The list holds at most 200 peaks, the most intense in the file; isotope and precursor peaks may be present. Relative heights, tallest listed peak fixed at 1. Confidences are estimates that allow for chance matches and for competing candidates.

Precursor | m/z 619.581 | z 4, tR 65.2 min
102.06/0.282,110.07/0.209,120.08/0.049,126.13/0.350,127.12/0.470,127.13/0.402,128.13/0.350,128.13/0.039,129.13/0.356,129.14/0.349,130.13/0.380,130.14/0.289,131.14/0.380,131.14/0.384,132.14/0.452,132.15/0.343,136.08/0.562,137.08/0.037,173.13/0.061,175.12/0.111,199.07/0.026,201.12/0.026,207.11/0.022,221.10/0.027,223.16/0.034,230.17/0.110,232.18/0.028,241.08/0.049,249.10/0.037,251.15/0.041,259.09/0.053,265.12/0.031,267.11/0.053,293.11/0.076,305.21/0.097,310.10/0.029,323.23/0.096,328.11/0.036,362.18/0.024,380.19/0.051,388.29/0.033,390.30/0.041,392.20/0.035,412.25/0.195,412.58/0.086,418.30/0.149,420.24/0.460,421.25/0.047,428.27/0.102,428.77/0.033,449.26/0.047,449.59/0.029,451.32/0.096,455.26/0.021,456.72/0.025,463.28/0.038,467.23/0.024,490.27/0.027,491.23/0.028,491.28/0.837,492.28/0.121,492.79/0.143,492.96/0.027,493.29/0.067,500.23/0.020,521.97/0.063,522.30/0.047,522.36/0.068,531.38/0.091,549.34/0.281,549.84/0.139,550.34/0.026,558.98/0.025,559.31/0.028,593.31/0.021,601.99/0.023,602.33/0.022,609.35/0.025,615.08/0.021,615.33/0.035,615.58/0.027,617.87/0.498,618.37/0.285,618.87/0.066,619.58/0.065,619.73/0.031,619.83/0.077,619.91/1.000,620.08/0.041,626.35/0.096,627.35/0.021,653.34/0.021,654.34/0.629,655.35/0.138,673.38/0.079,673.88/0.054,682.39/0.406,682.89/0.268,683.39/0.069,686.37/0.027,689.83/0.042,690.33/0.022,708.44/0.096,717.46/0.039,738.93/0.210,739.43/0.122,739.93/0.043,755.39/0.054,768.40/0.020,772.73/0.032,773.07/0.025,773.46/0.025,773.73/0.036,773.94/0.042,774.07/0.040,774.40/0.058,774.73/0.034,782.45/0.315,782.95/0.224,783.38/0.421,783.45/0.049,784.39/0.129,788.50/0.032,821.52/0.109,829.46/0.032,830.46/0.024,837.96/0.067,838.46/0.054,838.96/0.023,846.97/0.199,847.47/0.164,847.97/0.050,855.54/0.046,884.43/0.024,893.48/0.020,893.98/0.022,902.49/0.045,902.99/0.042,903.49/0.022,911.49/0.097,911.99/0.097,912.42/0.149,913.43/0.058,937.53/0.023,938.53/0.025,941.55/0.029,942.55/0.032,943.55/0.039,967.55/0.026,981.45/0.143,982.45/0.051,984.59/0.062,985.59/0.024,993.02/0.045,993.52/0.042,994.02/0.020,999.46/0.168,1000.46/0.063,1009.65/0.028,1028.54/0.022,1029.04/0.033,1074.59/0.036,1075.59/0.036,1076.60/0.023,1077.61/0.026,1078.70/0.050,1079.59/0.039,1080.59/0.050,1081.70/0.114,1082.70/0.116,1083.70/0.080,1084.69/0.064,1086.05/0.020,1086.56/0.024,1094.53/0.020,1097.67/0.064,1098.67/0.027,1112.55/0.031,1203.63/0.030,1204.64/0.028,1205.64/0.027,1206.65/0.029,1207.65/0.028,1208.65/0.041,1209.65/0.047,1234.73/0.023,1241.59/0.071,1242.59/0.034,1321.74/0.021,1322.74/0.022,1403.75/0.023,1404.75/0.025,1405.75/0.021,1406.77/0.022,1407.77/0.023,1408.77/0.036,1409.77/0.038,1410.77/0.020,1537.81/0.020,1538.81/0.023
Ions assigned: 175.12 (y1); 855.54 (y4); 428.27 (y4 2+); 984.59 (y5); 492.79 (y5 2+); 1097.67 (y6); 549.34 (y6 2+); 1234.73 (y7); 617.87 (y7 2+); 412.25 (y7 3+); 682.39 (y8 2+); 455.26 (y8 3+); 738.93 (y9 2+); 492.96 (y9 3+); 782.45 (y10 2+); 521.97 (y10 3+); 846.97 (y11 2+); 911.49 (y12 2+); 993.02 (y13 2+); 1028.54 (y14 2+); 420.24 (b1); 491.28 (b2); 654.34 (b3); 783.38 (b4); 912.42 (b5); 999.46 (b6); 1112.55 (b7); 1241.59 (b8); 689.83 (b9 2+); 967.55 (y5-NH3); 609.35 (y7-NH3 2+); 673.38 (y8-H2O 2+); 837.96 (y11-H2O 2+); 902.49 (y12-H2O 2+); 981.45 (b6-H2O); 1094.53 (b7-H2O); 463.28 (a2); 626.35 (a3); 755.39 (a4); 884.43 (a5); 615.08 (precursor-H2O 4+); 615.33 (precursor-NH3 4+); 619.58 (precursor 4+); 173.13 (internal-SL-CO); 201.12 (internal-SL); 223.16 (internal-HL-CO); 241.08 (internal-EE-H2O); 249.10 (internal-EH-H2O); 251.15 (internal-HL); 259.09 (internal-EE); 265.12 (internal-YE-CO); 267.11 (internal-EH); 293.11 (internal-YE); 362.18 (internal-LEH-H2O); 380.19 (internal-LEH); 467.23 (internal-SLEH); 102.06 (imm E); 110.07 (imm H); 120.08 (imm F); 136.08 (imm Y); 305.21 (whole tag); 126.13 (reporter ion); 127.12 (reporter ion); 127.13 (reporter ion); 128.13 (reporter ion); 128.13 (reporter ion); 129.13 (reporter ion); 129.14 (reporter ion); 130.13 (reporter ion); 130.14 (reporter ion); 131.14 (reporter ion); 131.14 (reporter ion); 132.14 (reporter ion); 132.15 (reporter ion); 137.08 (imm Y isotope); 412.58 (y7 3+ isotope); 421.25 (b1 isotope); 428.77 (y4 2+ isotope); 492.28 (b2 isotope); 493.29 (y5 2+ isotope); 522.30 (y10 3+ isotope); 549.84 (y6 2+ isotope); 550.34 (y6 2+ 2nd isotope); 615.58 (precursor-NH3 4+ isotope); 618.37 (y7 2+ isotope); 618.87 (y7 2+ 2nd isotope); 627.35 (a3 isotope); 655.35 (b3 isotope); 673.88 (y8-H2O 2+ isotope); 682.89 (y8 2+ isotope); 683.39 (y8 2+ 2nd isotope); 690.33 (b9 2+ isotope); 739.43 (y9 2+ isotope); 739.93 (y9 2+ 2nd isotope); 782.95 (y10 2+ isotope); 783.45 (y10 2+ 2nd isotope); 784.39 (b4 isotope); 838.46 (y11-H2O 2+ isotope); 838.96 (y11-H2O 2+ 2nd isotope); 847.47 (y11 2+ isotope); 847.97 (y11 2+ 2nd isotope); 902.99 (y12-H2O 2+ isotope); 903.49 (y12-H2O 2+ 2nd isotope); 911.99 (y12 2+ isotope); 913.43 (b5 isotope); 982.45 (b6-H2O isotope); 985.59 (y5 isotope); 993.52 (y13 2+ isotope); 994.02 (y13 2+ 2nd isotope); 1000.46 (b6 isotope); 1029.04 (y14 2+ isotope); 1098.67 (y6 isotope); 1242.59 (b8 isotope)
Proposed sequence: [+304.2071]-N[+0.9840]AYEESLEHLETFK[+304.2071]R
Estimated confidence: secure
Lower-ranked matches: none
Mods: a TMTpro tag on the N-terminus, deamidation on N1 and a TMTpro tag on K14; Formula: C98[13C]14H173N23[15N]4O35; Calculated monoisotopic mass: 2474.2938 Da; Backbone bonds with an ion: 12 of 14; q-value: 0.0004; Precursor neutral mass: 2474.295 Da

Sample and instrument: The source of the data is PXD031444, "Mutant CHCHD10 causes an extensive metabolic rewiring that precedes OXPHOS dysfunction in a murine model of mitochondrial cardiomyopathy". Source species: Mus musculus. Enzyme: trypsin. The peptide ions were fragmented by HCD; the mass spectrometer was Orbitrap Fusion Lumos.